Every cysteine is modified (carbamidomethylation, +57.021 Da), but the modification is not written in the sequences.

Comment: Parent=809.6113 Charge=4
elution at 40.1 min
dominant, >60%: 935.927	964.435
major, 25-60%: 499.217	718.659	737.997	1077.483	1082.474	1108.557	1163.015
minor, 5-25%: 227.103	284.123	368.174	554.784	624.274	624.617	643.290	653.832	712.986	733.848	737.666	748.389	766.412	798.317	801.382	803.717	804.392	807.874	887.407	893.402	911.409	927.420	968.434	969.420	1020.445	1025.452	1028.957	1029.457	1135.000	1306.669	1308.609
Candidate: MVHMPDSLGGGPEGPCFCPTPCNLTRYGK
Confidence in the match: almost certain, 99%
Other contenders: none in contention
Monoisotopic mass: 3234.4177 Da; Matched intensity: 80%; Cleavages seen: 14 of 28; Precursor neutral mass: 3234.416 Da
Peak assignments:
- y15(2+), 935.927
- y16(2+), 964.435
- y18(3+), 718.659
- b11, 1082.474
- y18(2+), 1077.483
- y9, 1108.557
- y19(3+) iso1, 737.997
- y21(2+), 1163.015
- b4, 499.217
- y9(2+), 554.784
- y17(2+) iso1, 1029.457
- y11(2+), 653.832
- b3, 368.174
- b8, 911.409
- b10, 1025.452
- b7, 798.317
- internal GPE, 284.123
- internal PE, 227.103
- b9, 968.434
- y11, 1306.669
- y12(2+), 733.848
- y17(2+), 1028.957
- y16(3+), 643.290
- y19(3+), 737.666
- y17-17(2+), 1020.445
- b8-18, 893.402
- y14(2+), 887.407
- y15-17(2+), 927.420

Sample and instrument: Recorded for this sample: run type: standard. Which fragmentation method? HCD. No biological sample was used; the peptides were synthesised.